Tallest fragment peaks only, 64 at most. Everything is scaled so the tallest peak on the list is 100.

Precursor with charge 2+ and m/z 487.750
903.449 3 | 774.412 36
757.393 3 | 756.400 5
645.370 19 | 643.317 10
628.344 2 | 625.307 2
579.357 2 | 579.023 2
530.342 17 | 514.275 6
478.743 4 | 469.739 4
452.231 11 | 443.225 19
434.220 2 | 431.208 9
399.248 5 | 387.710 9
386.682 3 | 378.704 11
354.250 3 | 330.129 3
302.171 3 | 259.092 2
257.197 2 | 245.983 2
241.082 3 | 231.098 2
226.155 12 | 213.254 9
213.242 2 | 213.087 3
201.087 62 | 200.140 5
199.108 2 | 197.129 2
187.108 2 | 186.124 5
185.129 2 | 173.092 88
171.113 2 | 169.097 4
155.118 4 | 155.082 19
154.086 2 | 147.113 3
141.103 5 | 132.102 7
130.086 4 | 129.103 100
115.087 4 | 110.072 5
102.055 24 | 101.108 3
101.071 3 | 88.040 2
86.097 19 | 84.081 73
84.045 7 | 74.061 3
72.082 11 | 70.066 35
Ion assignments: E-18 immonium (84.045) | K-17 immonium (84.081) | L/I immonium (86.097) | D immonium (88.040) | K immonium (101.108) | E immonium (102.055) | y1 (132.102) | a2 (173.092) | b2 (201.087) | int. EE-28 (231.098) | int. EE-18 (241.082) | int. EE (259.092) | b3 (330.129) | y6-18^2+ (378.704) | y6^2+ (387.710) | int. RKN (399.248) | y7-18^2+ (443.225) | y7^2+ (452.231) | prec-18^2+ (478.743) | int. DRKN (514.275) | y4 (530.342) | y5-17 (628.344) | y5 (645.370) | y6-18 (756.400) | y6 (774.412) | y7 (903.449)
Peptide candidates:
1) AEEDRKNL, 70%
2) AEEDGRGKL, 20%
Neutral mass: 973.485 Da

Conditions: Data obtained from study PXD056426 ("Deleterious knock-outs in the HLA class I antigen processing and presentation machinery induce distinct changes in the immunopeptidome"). Material from Homo sapiens was analysed. Sample conditions: strain: HAP1; material: cultured cells; extract: HLA class I immunopeptides (W6/32 immunoprecipitation). No protease was added before measurement. Fragment spectra were generated by HCD and measured on Q Exactive HF.